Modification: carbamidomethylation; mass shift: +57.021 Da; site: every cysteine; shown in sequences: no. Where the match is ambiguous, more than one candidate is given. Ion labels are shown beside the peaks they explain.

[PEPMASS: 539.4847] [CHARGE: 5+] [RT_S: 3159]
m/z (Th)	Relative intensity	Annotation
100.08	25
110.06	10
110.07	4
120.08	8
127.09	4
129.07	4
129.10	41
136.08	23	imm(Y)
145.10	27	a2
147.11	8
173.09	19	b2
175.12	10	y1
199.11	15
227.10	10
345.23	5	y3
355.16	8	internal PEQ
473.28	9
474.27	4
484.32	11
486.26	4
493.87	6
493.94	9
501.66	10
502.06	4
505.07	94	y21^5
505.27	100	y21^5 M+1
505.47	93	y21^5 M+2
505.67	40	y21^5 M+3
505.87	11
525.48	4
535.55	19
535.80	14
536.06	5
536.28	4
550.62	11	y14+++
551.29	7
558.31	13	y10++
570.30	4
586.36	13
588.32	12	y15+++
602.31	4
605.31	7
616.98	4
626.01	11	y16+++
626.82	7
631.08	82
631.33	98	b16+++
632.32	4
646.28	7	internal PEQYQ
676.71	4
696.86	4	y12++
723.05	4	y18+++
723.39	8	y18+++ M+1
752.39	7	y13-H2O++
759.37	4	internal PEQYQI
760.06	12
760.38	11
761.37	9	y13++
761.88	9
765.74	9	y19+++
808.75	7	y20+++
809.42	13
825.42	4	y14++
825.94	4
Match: ATPEQYQILKENYGQKEAEKVAR
Estimated confidence: 0.99
Modified residues: none
Elemental formula: C118H189N33O39
Precursor mass error: +1.9 ppm
Intensity explained: 59%
Protein: Farnesyl pyrophosphate synthase (FDPS, P14324)
Protein positions: 344-366
Order not shown by the fragments: A1-T2, Y6-Q7, N12-Y13, G14-K16, E17-K20, V21-A22

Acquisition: The sample originates from Homo sapiens. Sample details: clinical group: acute myeloid leukemia; method: Q Exactive LC-MS/MS. Protein cleavage by trypsin. Acquired with HCD fragmentation.